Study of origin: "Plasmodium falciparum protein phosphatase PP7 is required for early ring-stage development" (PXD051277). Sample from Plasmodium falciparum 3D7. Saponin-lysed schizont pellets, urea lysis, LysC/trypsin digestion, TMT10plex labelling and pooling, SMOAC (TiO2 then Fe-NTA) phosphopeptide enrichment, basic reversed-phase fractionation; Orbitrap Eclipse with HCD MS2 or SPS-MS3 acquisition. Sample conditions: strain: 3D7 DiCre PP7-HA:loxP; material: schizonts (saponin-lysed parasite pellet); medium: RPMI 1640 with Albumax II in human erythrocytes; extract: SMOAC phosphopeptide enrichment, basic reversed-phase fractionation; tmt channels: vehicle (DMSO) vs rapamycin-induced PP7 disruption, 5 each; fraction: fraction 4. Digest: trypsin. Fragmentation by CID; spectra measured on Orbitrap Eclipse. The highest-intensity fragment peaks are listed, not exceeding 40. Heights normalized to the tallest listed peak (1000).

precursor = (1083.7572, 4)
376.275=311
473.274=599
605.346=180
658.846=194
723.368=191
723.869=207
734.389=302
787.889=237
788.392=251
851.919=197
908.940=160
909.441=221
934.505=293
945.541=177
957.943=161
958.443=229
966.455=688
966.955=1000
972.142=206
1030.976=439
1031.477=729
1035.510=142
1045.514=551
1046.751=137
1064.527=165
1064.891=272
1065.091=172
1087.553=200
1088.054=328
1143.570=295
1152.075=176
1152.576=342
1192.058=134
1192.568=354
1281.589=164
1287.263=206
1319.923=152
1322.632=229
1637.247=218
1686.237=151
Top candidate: (tmt)-EK(tmt)NDQNEEEQNDEPTNK(tmt)NS(ph)EEESIENDK(tmt)
How sure: 0.65
Not ruled out: (tmt)-EK(tmt)NDQNEEEQNDEPT(ph)NK(tmt)NSEEESIENDK(tmt), 0.15; (tmt)-EK(tmt)NDQNEEEQNDEPTNK(tmt)NSEEES(ph)IENDK(tmt), 0.05
The doubt is over which residue is modified.
From protein: Uncharacterized protein (PF3D7_0530000, Q8I3G7)
Protein positions: 70-97
Measured neutral mass: 4331.000 Da
Fragment ions, assuming the first: 376.28 y1, 605.35 y3, 734.39 y4, 934.51 y6, 945.54 b4, 473.27 b4++, 658.85 b7++, 723.37 b8++, 787.89 b9++, 851.92 b10++, 908.94 b11++, 966.46 b12++, 1030.98 b13++, 1087.55 y15-H3PO4++, 1152.08 y16-H3PO4++, 1192.06 y16-H2O++, 957.94 b12-NH3++, 723.87 b8++ iso1, 788.39 b9++ iso1, 909.44 b11++ iso1, 958.44 b12-NH3++ iso1, 966.96 b12++ iso1, 1031.48 b13++ iso1, 1088.05 y15-H3PO4++ iso1, 1152.58 y16-H3PO4++ iso1, 1192.57 y16-H2O++ iso1